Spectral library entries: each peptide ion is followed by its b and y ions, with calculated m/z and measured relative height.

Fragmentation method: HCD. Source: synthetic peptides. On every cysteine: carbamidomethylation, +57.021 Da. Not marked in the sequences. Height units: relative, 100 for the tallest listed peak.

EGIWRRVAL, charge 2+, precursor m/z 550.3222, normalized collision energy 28
<pre>
> 132.102 : 9 = y1
> 187.071 : 5 = b2
> 203.139 : 7 = y2
> 300.155 : 3 = b3
> 399.722 : 9 = b6²⁺
> 400.748 : 3 = y6²⁺
> 449.256 : 4 = b7²⁺
> 458.309 : 5 = y4
> 484.775 : 24 = b8²⁺
> 485.801 : 100 = y8²⁺
</pre>

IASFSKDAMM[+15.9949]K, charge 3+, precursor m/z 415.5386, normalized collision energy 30
<pre>
> 147.113 : 94 = y1
> 185.128 : 54 = b2
> 294.148 : 42 = y2
> 370.177 : 7 = y6²⁺
> 413.694 : 43 = y7²⁺
> 425.189 : 11 = y3
> 487.228 : 58 = y8²⁺
> 496.226 : 39 = y4
> 530.744 : 99 = y9²⁺
> 611.253 : 74 = y5
> 739.348 : 36 = y6
> 826.380 : 100 = y7
> 973.448 : 27 = y8
</pre>

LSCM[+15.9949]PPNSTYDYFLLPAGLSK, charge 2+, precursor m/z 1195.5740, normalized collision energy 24
<pre>
> 147.113 : 1 = y1
> 201.123 : 1 = b2
> 234.145 : 4 = y2
> 347.229 : 1 = y3
> 361.154 : 7 = b3
> 404.250 : 5 = y4
> 475.287 : 2 = y5
> 508.189 : 21 = b4
> 572.340 : 100 = y6
> 605.242 : 3 = b5
> 685.424 : 16 = y7
> 702.295 : 1 = b6
> 798.508 : 7 = y8
> 816.338 : 3 = b7
> 893.457 : 1 = y16²⁺
> 903.370 : 3 = b8
> 941.983 : 78 = y17²⁺
> 945.577 : 5 = y9
> 1004.418 : 2 = b9
> 1015.501 : 8 = y18²⁺
> 1095.516 : 6 = y19²⁺
> 1108.640 : 4 = y10
> 1139.032 : 2 = y20²⁺
> 1167.481 : 2 = b10
> 1223.667 : 4 = y11
> 1282.508 : 2 = b11
> 1386.730 : 5 = y12
> 1445.571 : 2 = b12
> 1487.778 : 4 = y13
> 1574.810 : 4 = y14
> 1592.640 : 2 = b13
> 1705.724 : 4 = b14
> 1785.906 : 5 = y16
> 1818.808 : 11 = b15
> 1882.958 : 17 = y17
</pre>

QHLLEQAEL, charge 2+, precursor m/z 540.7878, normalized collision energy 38
<pre>
> 132.102 : 92 = y1
> 261.145 : 6 = y2
> 266.125 : 71 = b2
> 311.171 : 22 = b5²⁺
> 375.201 : 9 = b6²⁺
> 379.209 : 100 = b3
> 492.293 : 34 = b4
> 621.336 : 75 = b5
> 749.394 : 50 = b6
> 820.431 : 25 = b7
> 949.474 : 4 = b8
</pre>

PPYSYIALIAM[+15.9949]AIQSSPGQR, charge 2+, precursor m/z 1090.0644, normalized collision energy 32
<pre>
> 175.119 : 41 = y1
> 195.113 : 12 = b2
> 358.176 : 61 = b3
> 445.208 : 68 = b4
> 457.252 : 74 = y4
> 544.284 : 34 = y5
> 581.288 : 17 = y11²⁺
> 608.271 : 100 = b5
> 631.316 : 35 = y6
> 694.372 : 19 = y13²⁺
> 721.356 : 97 = b6
> 759.374 : 39 = y7
> 792.393 : 98 = b7
> 872.458 : 34 = y8
> 905.477 : 94 = b8
> 943.496 : 50 = y9
> 1018.561 : 55 = b9
> 1041.538 : 4 = y19²⁺
> 1161.568 : 72 = y11
> 1274.652 : 46 = y12
> 1387.736 : 30 = y13
> 1420.755 : 4 = b13
> 1458.773 : 45 = y14
> 1571.857 : 22 = y15
> 1734.921 : 4 = y16
> 1821.953 : 4 = y17
</pre>

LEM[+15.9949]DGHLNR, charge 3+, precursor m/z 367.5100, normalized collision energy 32
<pre>
> 175.119 : 47 = y1
> 243.134 : 9 = b2
> 270.156 : 46 = y4²⁺
> 289.162 : 63 = y2
> 298.667 : 53 = y5²⁺
> 356.180 : 49 = y6²⁺
> 402.246 : 100 = y3
> 429.698 : 11 = y7²⁺
> 494.219 : 5 = y8²⁺
> 505.196 : 5 = b4
> 539.305 : 29 = y4
> 596.326 : 67 = y5
> 711.353 : 74 = y6
</pre>

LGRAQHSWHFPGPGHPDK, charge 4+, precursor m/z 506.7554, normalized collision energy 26
<pre>
> 147.113 : 18 = y1
> 248.629 : 4 = y4²⁺
> 262.140 : 3 = y2
> 325.666 : 22 = y6²⁺
> 332.188 : 4 = b6²⁺
> 358.518 : 13 = b9³⁺
> 359.193 : 36 = y3
> 375.704 : 13 = b7²⁺
> 402.704 : 76 = y8²⁺
> 407.541 : 17 = b10³⁺
> 454.551 : 11 = y12³⁺
> 458.899 : 22 = b12³⁺
> 468.744 : 4 = b8²⁺
> 476.238 : 20 = y9²⁺
> 526.310 : 4 = b5
> 537.273 : 100 = b9²⁺
> 553.273 : 11 = y5
> 555.943 : 10 = b15³⁺
> 610.807 : 57 = b10²⁺
> 626.636 : 13 = b17³⁺
> 637.643 : 4 = y17³⁺
> 637.807 : 4 = y11²⁺
> 650.326 : 28 = y6
> 659.334 : 5 = b11²⁺
> 681.323 : 13 = y12²⁺
> 687.844 : 16 = b12²⁺
> 707.347 : 19 = y7
> 764.881 : 14 = b14²⁺
> 804.400 : 54 = y8
> 936.480 : 10 = b8
</pre>